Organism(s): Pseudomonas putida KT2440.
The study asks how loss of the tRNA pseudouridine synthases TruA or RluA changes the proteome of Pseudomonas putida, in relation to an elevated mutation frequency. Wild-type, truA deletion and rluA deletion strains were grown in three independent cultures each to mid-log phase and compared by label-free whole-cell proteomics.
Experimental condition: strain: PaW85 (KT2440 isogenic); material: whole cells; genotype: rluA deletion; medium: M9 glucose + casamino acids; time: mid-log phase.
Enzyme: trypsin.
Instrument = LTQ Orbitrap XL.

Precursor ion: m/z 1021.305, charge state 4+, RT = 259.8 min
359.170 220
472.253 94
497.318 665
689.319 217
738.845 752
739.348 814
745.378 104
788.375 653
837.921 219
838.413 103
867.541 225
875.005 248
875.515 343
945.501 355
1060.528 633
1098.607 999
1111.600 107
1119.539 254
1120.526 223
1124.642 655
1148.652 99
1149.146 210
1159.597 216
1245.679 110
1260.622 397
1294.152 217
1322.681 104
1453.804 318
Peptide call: VVC(cam)LFDTERGPMAVVLVGAMIVASIETVWAGLVTPPKR
Estimated probability: 90%
Other contenders: n/a
Modified residues: carbamidomethylation on C3
Share of listed intensity explained: 62%
Bonds covered: 11 of 37
Species: Pseudomonas putida
Observed mass: 4081.191 Da
Residues whose order the peaks leave open: V1-C3, F5-R9, G10-A13, L16-V17, G18-I25, E26-V28, W29-A30, G31-T34, P35-R38
Fragment assignments:
359.170 220 b3
472.253 94 b4
497.318 665 y4
689.319 217 unknown
738.845 752 b13^2+
739.348 814 b13^2+ 13C
745.378 104 unknown
788.375 653 b14^2+
837.921 219 b15^2+
838.413 103 unknown
867.541 225 y8
875.005 248 unknown
875.515 343 unknown
945.501 355 unknown
1060.528 633 unknown
1098.607 999 y21^2+
1111.600 107 unknown
1119.539 254 unknown
1120.526 223 b9
1124.642 655 y10
1148.652 99 unknown
1149.146 210 unknown
1159.597 216 unknown
1245.679 110 y24-NH3^2+
1260.622 397 unknown
1294.152 217 unknown
1322.681 104 unknown
1453.804 318 y13